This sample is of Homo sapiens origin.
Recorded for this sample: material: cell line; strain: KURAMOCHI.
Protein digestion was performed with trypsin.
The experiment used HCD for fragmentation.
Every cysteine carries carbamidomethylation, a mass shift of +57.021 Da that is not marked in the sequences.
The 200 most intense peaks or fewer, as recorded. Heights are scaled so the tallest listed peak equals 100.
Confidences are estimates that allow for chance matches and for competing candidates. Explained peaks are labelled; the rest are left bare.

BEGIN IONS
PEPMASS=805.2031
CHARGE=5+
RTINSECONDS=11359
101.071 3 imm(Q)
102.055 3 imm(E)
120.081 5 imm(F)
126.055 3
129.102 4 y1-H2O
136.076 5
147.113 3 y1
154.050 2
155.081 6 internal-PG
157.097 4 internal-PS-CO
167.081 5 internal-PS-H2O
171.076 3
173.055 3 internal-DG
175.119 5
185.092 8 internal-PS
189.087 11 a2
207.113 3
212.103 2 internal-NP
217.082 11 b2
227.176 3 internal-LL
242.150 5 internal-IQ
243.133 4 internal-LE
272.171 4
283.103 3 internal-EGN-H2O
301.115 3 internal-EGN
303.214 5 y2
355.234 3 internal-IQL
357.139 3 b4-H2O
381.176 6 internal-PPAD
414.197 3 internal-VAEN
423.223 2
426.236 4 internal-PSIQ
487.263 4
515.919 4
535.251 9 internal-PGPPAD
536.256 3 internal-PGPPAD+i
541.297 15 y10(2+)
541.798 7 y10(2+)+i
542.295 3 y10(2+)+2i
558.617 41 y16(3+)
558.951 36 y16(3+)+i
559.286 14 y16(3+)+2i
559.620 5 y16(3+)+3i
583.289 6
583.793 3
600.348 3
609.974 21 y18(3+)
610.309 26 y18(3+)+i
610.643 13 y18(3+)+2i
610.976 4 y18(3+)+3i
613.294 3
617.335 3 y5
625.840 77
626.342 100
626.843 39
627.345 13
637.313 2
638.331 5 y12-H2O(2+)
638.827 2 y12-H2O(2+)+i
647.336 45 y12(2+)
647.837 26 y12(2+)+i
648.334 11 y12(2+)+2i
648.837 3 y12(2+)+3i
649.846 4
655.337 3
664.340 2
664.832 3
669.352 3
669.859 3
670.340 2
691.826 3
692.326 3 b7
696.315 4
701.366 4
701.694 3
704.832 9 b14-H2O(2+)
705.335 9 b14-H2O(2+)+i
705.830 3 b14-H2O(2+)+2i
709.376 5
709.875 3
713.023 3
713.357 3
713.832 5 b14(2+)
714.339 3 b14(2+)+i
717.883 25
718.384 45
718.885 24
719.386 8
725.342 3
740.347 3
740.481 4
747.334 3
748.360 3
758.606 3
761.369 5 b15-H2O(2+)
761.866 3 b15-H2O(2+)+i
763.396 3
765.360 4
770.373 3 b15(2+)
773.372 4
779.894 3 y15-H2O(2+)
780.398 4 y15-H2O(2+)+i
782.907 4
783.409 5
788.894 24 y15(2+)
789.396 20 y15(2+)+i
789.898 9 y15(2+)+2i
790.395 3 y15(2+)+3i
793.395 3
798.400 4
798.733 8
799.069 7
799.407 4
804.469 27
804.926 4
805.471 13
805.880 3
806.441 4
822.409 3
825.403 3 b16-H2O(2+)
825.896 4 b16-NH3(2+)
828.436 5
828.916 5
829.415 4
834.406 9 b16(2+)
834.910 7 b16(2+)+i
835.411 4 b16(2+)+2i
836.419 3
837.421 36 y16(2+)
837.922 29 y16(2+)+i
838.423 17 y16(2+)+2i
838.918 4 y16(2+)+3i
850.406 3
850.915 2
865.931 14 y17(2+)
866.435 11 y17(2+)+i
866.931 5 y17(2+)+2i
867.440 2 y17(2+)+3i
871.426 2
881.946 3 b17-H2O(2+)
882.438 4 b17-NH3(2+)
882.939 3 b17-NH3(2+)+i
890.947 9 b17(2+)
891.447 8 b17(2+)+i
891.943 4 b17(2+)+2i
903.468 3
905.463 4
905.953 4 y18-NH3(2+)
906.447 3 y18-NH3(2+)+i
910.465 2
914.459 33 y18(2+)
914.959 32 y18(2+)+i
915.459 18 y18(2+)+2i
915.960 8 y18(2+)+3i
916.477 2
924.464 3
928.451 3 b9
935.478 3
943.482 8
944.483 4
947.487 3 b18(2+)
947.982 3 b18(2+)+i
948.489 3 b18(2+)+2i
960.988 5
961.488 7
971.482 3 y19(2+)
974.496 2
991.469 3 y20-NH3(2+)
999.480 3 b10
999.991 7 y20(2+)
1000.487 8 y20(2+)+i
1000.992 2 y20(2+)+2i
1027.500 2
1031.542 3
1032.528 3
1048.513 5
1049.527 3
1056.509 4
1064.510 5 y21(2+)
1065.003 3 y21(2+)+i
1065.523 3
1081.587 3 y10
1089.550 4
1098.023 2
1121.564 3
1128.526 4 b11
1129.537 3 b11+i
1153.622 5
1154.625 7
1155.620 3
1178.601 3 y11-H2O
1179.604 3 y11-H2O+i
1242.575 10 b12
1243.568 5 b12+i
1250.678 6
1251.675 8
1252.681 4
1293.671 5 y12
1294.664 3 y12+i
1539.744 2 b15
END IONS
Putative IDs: {"SEGTFGIHVAENPSIQLLEGNPGPPADPDGGPRPQADRK picked at isotope +1": "high"}
Formula: C173H270N52O59
Calculated monoisotopic mass: 4019.9726 Da
Explained intensity: 56%
Bonds covered: 22 of 38
Taxon: Homo sapiens
Order taken from the database: S1-E2, G3-I7, H8-V9, P13-S14, P25-D27, P28-D29, G30-P34, Q35-D37